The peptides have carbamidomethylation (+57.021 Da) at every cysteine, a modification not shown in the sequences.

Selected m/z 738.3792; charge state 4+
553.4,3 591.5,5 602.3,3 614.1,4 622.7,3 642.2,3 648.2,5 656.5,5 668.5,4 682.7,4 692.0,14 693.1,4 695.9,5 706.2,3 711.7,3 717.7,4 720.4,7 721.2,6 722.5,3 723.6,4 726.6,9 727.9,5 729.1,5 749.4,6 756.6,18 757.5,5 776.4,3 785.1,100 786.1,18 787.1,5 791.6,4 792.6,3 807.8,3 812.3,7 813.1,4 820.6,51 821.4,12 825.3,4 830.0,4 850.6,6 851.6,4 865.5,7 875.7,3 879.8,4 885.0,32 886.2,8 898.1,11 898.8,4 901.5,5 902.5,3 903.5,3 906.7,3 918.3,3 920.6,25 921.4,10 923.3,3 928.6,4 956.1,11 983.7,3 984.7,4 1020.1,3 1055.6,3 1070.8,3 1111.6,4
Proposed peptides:
1. MKPGSVIVDLAAEAGGNFETTRPGELYK, fairly confident
PTMs: none
Elemental formula: C130H208N34O42S
Matched intensity: 51%
Backbone bonds with an ion: 7 of 27
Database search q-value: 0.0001
Neutral mass: 2949.488 Da
Peaks accounted for:
756.6 y13^2
785.1 y14^2
820.6 y15^2
885.0 y16^2
920.6 y17^2
956.1 y18^2
898.1 y26^3
1111.6 b11
692.0 b14^2

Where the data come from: The material is from Magallana gigas. Sample conditions: material: gill mitochondria; extract: phosphoprotein-enriched mitochondrial proteins. Proteins were subjected to digestion with trypsin. Fragments were measured at unit resolution, so match them within 0.5 m/z.